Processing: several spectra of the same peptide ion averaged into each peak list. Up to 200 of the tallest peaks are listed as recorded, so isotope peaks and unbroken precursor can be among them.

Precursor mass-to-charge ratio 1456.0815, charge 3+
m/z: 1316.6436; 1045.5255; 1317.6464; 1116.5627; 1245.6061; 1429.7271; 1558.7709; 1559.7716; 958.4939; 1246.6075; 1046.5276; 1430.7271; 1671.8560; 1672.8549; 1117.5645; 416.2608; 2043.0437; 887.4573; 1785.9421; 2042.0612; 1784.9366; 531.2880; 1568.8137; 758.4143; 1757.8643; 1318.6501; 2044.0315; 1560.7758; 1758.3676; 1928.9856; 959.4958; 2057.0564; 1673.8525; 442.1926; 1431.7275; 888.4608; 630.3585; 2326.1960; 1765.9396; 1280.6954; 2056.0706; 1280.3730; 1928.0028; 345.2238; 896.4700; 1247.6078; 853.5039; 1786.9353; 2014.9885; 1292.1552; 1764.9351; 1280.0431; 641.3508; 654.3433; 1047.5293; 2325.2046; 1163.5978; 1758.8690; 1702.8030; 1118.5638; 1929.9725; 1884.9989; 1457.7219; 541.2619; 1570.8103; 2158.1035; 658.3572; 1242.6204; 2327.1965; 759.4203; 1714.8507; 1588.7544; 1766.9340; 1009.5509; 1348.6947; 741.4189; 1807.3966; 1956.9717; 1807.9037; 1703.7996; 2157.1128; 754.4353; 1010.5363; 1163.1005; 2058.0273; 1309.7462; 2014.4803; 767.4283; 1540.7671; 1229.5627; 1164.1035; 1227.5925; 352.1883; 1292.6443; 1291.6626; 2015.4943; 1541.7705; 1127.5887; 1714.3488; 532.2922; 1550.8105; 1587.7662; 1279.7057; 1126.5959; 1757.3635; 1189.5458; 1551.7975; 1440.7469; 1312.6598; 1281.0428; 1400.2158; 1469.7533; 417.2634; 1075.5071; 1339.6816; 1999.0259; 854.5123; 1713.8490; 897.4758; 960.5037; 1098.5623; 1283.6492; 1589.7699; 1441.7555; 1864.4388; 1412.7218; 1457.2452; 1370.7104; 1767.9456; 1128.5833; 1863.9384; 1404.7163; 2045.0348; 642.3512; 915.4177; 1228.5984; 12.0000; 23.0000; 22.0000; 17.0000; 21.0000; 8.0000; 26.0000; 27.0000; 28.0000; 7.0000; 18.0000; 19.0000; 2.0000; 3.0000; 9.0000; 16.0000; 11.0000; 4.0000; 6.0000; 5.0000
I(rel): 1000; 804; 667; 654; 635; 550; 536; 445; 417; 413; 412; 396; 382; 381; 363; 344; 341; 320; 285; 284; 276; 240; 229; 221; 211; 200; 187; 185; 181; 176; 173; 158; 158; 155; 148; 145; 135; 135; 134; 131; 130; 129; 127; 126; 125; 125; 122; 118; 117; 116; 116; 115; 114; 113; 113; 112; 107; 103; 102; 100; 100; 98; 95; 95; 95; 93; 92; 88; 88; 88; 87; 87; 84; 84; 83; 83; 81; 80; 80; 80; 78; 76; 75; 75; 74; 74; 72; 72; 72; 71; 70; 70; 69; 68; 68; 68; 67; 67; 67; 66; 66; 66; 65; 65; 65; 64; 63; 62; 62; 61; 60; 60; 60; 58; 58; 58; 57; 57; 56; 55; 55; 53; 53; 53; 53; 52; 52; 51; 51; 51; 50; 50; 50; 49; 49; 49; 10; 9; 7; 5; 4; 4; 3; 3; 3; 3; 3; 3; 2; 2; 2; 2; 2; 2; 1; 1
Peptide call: LLIN[+0.9840]GELVSGEGEKQPVYNPATGDVLLEIAEASAEQVDAAVR (high, 99%)
Modifications: deamidation on N4
Chemical formula: C190H309N49O68
Theoretical neutral mass: 4365.2228 Da
Share of listed intensity explained: 83%
Species: Escherichia coli
Order taken from the database: L1-E6, G10-E11, G12-E13, P16-V17, P20-A21, D24-V25, A40-R42
Ions assigned: [(1316.64, "y13+"), (1045.53, "y10+"), (1317.65, "y13+ iso1"), (1116.56, "y11+"), (1245.61, "y12+"), (1429.73, "y14+"), (1558.77, "y15+"), (1559.77, "y15+ iso1"), (958.49, "y9+"), (1246.61, "y12+ iso1"), (1046.53, "y10+ iso1"), (1430.73, "y14+ iso1"), (1671.86, "y16+"), (1672.85, "y16+ iso1"), (1117.56, "y11+ iso1"), (416.26, "y4+"), (2043.04, "b19+ iso1"), (887.46, "y8+"), (1785.94, "y17+ iso1"), (2042.06, "b19+"), (1784.94, "y17+"), (531.29, "y5+"), (1568.81, "b15+"), (758.41, "y7+"), (1757.86, "y34++ iso1"), (1318.65, "y13+ iso2"), (2044.03, "b19+ iso2"), (1560.78, "y15+ iso2"), (1758.37, "y34++ iso2"), (1928.99, "b18+ iso1"), (959.50, "y9+ iso1"), (2057.06, "y20+ iso1"), (1673.85, "y16+ iso2"), (442.19, "internal PATGD"), (1431.73, "y14+ iso2"), (888.46, "y8+ iso1"), (630.36, "y6+"), (2326.20, "y23+ iso1"), (1765.94, "b17+ iso1"), (2056.07, "y20+"), (1928.00, "b18+"), (345.22, "y3+"), (1247.61, "y12+ iso2"), (853.50, "b8+"), (1786.94, "y17+ iso2"), (1292.16, "b25++ iso1"), (1764.94, "b17+"), (641.35, "b6+"), (1047.53, "y10+ iso2"), (2325.20, "y23+"), (1163.60, "y23++ iso1"), (1758.87, "y34++ iso3"), (1118.56, "y11+ iso2"), (1929.97, "b18+ iso2"), (541.26, "internal PATGDV"), (2158.10, "y21+ iso1"), (2327.20, "y23+ iso2"), (759.42, "y7+ iso1"), (1714.85, "y33++ iso2"), (1766.93, "b17+ iso2"), (2157.11, "y21+"), (754.44, "b7+"), (1163.10, "y23++"), (2058.03, "y20+ iso2"), (1540.77, "y15-H2O+"), (1164.10, "y23++ iso2"), (1227.59, "y12-H2O+"), (1292.64, "b25++ iso2"), (1291.66, "b25++"), (1541.77, "y15-H2O+ iso1"), (1127.59, "b11+ iso1"), (1714.35, "y33++ iso1"), (532.29, "y5+ iso1"), (1550.81, "b15-H2O+"), (1126.60, "b11+"), (1757.36, "y34++"), (1551.80, "b15-H2O+ iso1"), (1440.75, "b14+"), (1312.66, "b13+"), (417.26, "y4+ iso1"), (1339.68, "b26-NH3++"), (1999.03, "y19+"), (854.51, "b8+ iso1"), (1713.85, "y33++"), (960.50, "y9+ iso2"), (1098.56, "y11-H2O+"), (1441.76, "b14+ iso1"), (1767.95, "b17+ iso3"), (1128.58, "b11+ iso2"), (2045.03, "b19+ iso3"), (642.35, "b6+ iso1"), (1228.60, "y12-H2O+ iso1")]

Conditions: The sample was taken from Escherichia coli. Dissociation method: HCD.